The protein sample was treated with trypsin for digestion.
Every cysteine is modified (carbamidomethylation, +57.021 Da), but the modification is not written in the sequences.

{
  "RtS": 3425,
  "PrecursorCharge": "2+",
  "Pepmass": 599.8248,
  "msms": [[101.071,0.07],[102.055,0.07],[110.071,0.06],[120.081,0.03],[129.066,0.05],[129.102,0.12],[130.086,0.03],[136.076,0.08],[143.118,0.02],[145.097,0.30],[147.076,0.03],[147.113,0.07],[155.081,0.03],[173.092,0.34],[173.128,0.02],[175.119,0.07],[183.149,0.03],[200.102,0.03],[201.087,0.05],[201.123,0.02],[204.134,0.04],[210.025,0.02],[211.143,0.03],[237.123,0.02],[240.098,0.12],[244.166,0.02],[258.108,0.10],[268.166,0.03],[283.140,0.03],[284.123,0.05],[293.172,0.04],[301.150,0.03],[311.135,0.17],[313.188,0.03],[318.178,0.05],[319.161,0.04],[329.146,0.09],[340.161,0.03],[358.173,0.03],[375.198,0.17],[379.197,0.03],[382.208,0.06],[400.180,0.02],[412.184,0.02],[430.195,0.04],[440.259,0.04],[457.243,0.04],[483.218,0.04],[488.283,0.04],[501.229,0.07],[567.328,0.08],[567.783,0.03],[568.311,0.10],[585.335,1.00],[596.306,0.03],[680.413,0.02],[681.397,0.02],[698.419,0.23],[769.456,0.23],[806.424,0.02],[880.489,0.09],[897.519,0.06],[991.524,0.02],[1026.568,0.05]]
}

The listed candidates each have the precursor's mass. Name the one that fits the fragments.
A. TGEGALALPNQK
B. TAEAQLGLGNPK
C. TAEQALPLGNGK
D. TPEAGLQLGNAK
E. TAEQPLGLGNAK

C - TAEQALPLGNGK. Matched fragment ions of the b and y series: 1 for A, 9 for B, 14 for C, 1 for D and 6 for E.

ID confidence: 0.99
Matched peaks:
* 101.071 = imm. Q
* 102.055 = imm. E
* 129.102 = y(1)-H2O
* 130.086 = y(1)-NH3
* 145.097 = a(2)
* 147.113 = y(1)
* 155.081 = b(2)-H2O
* 173.092 = b(2)
* 183.149 = internal-LP-CO
* 200.102 = internal-QA
* 201.087 = internal-AE
* 204.134 = y(2)
* 211.143 = internal-LP
* 240.098 = internal-EQ-H2O
* 258.108 = internal-EQ
* 268.166 = internal-PLG
* 284.123 = b(3)-H2O
* 293.172 = y(6)^2
* 301.150 = y(3)-NH3
* 311.135 = internal-AEQ-H2O
* 313.188 = internal-QAL
* 318.178 = y(3)
* 329.146 = internal-AEQ
* 358.173 = y(4)-NH3
* 375.198 = y(4)
* 382.208 = internal-PLGN
* 400.180 = internal-AEQA
* 412.184 = b(4)-H2O
* 430.195 = b(4)
* 483.218 = b(5)-H2O
* 488.283 = y(5)
* 501.229 = b(5)
* 568.311 = y(6)-NH3
* 585.335 = y(6)
* 596.306 = b(6)-H2O
* 681.397 = y(7)-NH3
* 698.419 = y(7)
* 769.456 = y(8)
* 880.489 = y(9)-NH3
* 897.519 = y(9)
* 1026.568 = y(10)